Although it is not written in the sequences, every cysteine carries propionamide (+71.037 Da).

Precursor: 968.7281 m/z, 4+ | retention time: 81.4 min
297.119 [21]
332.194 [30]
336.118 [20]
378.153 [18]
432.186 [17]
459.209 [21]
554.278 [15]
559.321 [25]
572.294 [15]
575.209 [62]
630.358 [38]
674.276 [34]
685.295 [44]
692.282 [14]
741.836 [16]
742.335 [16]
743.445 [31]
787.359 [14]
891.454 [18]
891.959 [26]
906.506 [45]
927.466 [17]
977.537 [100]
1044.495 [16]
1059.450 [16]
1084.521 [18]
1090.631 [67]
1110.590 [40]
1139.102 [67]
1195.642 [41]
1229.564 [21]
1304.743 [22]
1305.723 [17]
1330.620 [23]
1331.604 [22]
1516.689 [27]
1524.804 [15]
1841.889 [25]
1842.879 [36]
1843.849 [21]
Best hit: DPNPM(+15.99)HIDATFNIIGPGLVLSNPDRPCHQIDLFK (about even, 60%)
Observed mass: 3870.883 Da
Peaks accounted for:
- b12(2+), 685.30
- b13(2+), 741.84
- b13(2+) 13C, 742.34
- y15(2+), 927.47
- y19(2+), 1110.59
- y20(2+), 1139.10
- y21(2+), 1195.64

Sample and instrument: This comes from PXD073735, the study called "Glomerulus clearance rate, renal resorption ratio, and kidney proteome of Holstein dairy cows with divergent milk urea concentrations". The sample was prepared from Bos taurus. Conditions of this sample: strain: German Holstein; material: kidney cortex and medulla; medium: total mixed ration, 15% crude protein. Digestion was done with trypsin. Note that the instrument was Q Exactive HF.